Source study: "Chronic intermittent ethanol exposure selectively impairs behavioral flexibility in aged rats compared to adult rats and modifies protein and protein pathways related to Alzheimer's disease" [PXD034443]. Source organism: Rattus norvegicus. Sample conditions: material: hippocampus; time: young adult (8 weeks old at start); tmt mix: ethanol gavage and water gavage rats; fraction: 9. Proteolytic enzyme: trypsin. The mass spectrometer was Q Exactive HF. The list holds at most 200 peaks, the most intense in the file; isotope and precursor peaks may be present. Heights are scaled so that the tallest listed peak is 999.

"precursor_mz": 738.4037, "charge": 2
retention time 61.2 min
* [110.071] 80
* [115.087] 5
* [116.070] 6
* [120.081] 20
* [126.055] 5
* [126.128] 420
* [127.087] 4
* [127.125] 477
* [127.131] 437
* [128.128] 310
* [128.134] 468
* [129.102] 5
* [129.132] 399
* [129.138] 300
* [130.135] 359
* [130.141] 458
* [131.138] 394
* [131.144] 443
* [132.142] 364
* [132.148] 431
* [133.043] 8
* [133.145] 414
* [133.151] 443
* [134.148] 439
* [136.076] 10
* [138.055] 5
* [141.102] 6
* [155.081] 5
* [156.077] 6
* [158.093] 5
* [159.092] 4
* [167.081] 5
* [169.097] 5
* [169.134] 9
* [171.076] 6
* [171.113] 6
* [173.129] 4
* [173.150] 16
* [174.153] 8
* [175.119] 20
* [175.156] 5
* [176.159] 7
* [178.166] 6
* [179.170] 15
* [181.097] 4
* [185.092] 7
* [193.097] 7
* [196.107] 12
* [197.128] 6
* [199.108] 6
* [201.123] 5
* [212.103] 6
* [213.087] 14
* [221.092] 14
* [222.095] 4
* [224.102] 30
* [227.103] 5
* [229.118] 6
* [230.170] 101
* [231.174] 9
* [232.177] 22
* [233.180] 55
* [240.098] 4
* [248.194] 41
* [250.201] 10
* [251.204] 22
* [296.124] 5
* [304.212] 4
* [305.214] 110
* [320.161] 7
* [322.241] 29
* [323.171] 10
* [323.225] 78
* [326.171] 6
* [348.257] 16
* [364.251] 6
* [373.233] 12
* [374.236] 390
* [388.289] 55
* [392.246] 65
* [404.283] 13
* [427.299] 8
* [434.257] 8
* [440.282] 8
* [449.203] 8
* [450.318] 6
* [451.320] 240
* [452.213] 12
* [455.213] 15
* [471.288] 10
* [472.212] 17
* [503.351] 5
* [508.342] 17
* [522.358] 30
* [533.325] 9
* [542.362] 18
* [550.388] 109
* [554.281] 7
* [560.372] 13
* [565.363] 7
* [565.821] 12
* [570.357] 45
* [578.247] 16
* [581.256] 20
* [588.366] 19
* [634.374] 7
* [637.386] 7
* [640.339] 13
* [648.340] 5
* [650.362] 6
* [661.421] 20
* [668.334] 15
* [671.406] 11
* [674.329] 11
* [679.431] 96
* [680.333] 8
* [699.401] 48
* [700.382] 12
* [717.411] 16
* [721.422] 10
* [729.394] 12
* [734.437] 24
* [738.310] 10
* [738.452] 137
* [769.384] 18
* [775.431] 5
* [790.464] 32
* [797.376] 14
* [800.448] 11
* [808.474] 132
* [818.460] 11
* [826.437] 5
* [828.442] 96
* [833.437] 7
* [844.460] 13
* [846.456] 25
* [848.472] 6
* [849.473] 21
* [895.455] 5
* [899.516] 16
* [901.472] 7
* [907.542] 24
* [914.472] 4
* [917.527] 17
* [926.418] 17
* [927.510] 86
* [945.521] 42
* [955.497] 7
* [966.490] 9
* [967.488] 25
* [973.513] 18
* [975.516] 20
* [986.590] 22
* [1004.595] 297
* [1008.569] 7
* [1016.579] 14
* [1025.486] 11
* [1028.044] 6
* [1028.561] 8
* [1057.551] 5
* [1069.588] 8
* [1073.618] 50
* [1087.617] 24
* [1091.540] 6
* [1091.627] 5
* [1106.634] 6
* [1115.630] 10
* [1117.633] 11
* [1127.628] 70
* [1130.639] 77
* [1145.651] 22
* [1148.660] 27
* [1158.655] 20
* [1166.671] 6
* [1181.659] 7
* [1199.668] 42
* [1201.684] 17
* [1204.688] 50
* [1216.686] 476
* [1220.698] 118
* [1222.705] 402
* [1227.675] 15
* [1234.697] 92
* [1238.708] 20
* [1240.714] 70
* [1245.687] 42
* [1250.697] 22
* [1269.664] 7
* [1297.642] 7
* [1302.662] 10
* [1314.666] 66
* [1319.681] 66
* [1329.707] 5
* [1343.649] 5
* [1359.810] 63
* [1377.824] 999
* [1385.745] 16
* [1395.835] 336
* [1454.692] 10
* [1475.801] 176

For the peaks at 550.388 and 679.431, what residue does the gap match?
The two peaks differ by 129.043; this matches glutamate (E), residue mass 129.043.

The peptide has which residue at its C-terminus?
It is lysine (K).

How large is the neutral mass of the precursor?
In daltons, 1474.793, from (m/z − 1.00728) × 2.

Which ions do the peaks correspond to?
451.32 y_1+ +K(tmtpro), 550.39 y_2+ +V, 679.43 y_3+ +E, 808.47 y_4+ +E, 907.54 y_5+ +V, 1004.60 y_6+ +P, 472.21 b_1+ +(tmtpro)-S(ph), 668.33 b_3+ +PV, 797.38 b_4+ +E, 926.42 b_5+ +E, 1025.49 b_6+ +V, 661.42 y_3-H2O+, 790.46 y_4-H2O+, 986.59 y_6-H2O+, 471.29 b_2-H3PO4+, 570.36 b_3-H3PO4+, 699.40 b_4-H3PO4+, 828.44 b_5-H3PO4+, 927.51 b_6-H3PO4+, 640.34 a_3+, 769.38 a_4+, 729.39 p-H2O++, 1475.80 p+, 326.17 int. PVE, 455.21 int. PVEE, 554.28 int. PVEEV, 305.21 cleaved tag, 126.13 reporter, 127.13 reporter, 127.13 reporter, 128.13 reporter, 128.13 reporter, 129.13 reporter, 129.14 reporter, 130.14 reporter, 130.14 reporter, 131.14 reporter, 131.14 reporter, 132.14 reporter, 132.15 reporter, 133.15 reporter, 133.15 reporter, 134.15 reporter

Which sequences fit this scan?
(tmtpro)-S(ph)PVEEVK(tmtpro) 99%

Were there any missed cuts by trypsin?
The peptide contains none.

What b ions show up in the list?
b1, b3, b4, b5 and b6.

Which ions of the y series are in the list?
y1, y2, y3, y4, y5 and y6.